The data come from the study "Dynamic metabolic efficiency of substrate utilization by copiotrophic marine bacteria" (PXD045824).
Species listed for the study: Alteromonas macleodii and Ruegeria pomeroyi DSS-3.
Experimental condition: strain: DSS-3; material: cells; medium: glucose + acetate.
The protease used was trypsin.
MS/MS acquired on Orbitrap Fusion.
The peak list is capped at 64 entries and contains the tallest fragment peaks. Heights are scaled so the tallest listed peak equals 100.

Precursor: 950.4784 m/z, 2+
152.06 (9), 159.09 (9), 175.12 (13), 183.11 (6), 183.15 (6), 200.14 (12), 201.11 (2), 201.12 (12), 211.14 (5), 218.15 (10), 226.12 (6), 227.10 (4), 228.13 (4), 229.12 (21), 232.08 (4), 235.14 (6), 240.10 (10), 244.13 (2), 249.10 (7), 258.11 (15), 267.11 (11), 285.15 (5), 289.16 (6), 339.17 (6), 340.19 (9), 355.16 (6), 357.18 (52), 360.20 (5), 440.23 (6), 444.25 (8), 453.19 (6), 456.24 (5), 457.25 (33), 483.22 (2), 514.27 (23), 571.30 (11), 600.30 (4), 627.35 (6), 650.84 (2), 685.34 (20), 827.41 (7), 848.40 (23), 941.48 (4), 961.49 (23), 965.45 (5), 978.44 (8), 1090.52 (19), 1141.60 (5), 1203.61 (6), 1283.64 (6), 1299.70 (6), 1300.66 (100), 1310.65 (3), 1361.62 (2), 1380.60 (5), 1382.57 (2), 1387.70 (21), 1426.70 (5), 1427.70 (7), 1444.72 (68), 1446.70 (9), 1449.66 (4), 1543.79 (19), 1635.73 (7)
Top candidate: VEQVGSPLELYNNPANR
ID confidence: 99%
Alternatives: nothing close
Protein: Sugar ABC transporter, ATP-binding protein (SPO1835, Q5LSD3)
Neutral mass: 1898.942 Da
Order not fixed by the main ion series: V1-E2
Fragment ions: y_11 1300.66, y_13 1444.72, b_3 357.18, y_4 457.25, y_7 848.40, y_8 961.49, y_12 1387.70, b_2 229.12, y_6 685.34, y_9 1090.52, y_14 1543.79, int(EQ) 258.11, y_1 175.12, int(QV-CO) 200.14, a_2 201.12, y_5 571.30, int(EQ-H2O) 240.10, int(PLE) 340.19, y_13-NH3 1427.70, y_15-H2O++ 827.41, int(PL-CO) 183.15, y_4-NH3 440.23, int(VGS-H2O) 226.12, b_3-H2O 339.17, y_11-NH3 1283.64, y_2 289.16, y_10 1203.61, int(PL) 211.14, b_4 456.24, y_3 360.20, int(QVG) 285.15, b_6 600.30, int(QV) 228.13, p-H2O++ 941.48, int(VGS) 244.13, y_11++ 650.84